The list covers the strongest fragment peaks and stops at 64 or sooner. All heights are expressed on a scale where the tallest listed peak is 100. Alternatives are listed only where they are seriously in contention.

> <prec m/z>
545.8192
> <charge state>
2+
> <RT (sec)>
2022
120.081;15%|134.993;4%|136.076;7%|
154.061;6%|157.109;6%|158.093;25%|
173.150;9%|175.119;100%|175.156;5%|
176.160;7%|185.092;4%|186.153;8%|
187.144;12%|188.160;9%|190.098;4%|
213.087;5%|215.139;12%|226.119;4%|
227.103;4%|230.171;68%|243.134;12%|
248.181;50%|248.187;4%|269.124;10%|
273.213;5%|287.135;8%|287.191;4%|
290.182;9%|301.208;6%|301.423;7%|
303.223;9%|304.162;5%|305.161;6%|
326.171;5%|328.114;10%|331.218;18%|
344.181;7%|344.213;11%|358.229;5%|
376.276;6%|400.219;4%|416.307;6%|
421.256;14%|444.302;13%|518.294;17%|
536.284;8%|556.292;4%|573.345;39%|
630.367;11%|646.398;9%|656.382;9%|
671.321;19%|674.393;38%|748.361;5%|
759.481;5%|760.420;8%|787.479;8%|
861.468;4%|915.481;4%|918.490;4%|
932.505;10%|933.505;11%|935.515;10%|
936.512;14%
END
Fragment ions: 175.119 = y1; 304.162 = y2; 518.294 = y4; 760.420 = y6; 331.218 = b1; 444.302 = b2; 573.345 = b3; 674.393 = b4; 787.479 = b5; 157.109 = y1-18; 158.093 = y1-17; 287.135 = y2-17; 400.219 = y3-17; 656.382 = b4-18; 303.223 = a1; 416.307 = a2; 646.398 = a4; 759.481 = a5; 326.171 = internal LET-18; 344.181 = internal LET; 230.171 = whole tag
Suggested sequence: [TMT6plex]-TLETLER
Assignment confidence: 99%
Modified residues: a TMT 6/10/11-plex tag on the N-terminus; Chemical formula: C44[13C]4H84N11[15N]O16; Theoretical neutral mass: 1089.6233 Da; Share of listed intensity explained: 52%; Source protein: Centrosome-associated protein CEP250 (Cep250, Q60952); Measured neutral mass: 1089.624 Da
Likely co-fragmented peptide: [TMT6plex]-NPDDVFR, charge 2, m/z 546.29; its peaks: 421.256 = y3; 536.284 = y4; 556.292 = b3; 671.321 = b4; 748.361 = y6

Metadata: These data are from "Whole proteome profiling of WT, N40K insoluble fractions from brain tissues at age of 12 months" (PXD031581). The biological material was derived from Mus musculus. The sample: run type: fraction series; material: hippocampus; time: 12 months of age; extract: RIPA-insoluble fraction (8 M urea, 2% SDS); tmt mix: wild type and N40K transgenic; fraction: 33. The protease here was trypsin. Fragmentation was carried out by HCD, with Q Exactive HF as the instrument.